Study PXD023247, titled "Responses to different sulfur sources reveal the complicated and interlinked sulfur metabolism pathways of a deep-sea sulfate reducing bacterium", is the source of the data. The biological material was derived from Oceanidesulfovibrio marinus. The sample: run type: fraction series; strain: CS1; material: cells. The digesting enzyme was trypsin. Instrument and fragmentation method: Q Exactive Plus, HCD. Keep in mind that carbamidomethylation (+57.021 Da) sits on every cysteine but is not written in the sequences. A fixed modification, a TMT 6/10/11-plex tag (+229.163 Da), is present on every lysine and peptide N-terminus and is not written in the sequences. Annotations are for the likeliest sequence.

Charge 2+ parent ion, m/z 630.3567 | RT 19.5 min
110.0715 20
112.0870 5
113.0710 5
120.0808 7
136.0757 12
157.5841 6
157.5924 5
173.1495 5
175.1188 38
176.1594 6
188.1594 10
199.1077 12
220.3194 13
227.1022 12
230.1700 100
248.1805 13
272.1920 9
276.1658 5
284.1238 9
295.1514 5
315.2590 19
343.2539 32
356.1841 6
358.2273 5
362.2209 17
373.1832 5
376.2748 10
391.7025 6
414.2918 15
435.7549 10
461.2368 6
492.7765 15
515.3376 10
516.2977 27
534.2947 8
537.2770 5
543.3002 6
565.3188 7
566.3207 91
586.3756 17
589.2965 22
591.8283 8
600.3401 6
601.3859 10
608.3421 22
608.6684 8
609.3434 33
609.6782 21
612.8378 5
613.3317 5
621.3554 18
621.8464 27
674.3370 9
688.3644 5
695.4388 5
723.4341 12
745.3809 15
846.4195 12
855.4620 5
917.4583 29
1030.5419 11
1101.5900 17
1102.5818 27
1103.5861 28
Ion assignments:
110.0715 → Imm-H
112.0870 → Imm-R-NH3
120.0808 → Imm-F
175.1188 → y1
230.1700 → tag ion
276.1658 → y2
315.2590 → a1
343.2539 → b1
362.2209 → b5²⁺
373.1832 → y3-NH3
414.2918 → b2
435.7549 → b6²⁺
492.7765 → b7²⁺
515.3376 → b3
534.2947 → b8-H2O²⁺
537.2770 → y4
543.3002 → b8²⁺
586.3756 → b4
621.3554 → parent-H2O²⁺
621.8464 → parent-NH3²⁺
674.3370 → y5
695.4388 → a5
723.4341 → b5
846.4195 → y7
917.4583 → y8
Proposed peptide: LATAHFNTR
Assignment confidence: very high
Modified residues: only the fixed ones
Monoisotopic mass: 1258.6985 Da
Backbone bonds with an ion: 8 of 8
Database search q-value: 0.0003
Protein: UDP-N-acetylmuramoyl-L-alanyl-D-glutamate--2,6-diaminopimelate ligase (murE, A0ABX6NE43)
Organism: Oceanidesulfovibrio marinus
Neutral mass: 1258.699 Da
Order not shown by the fragments: none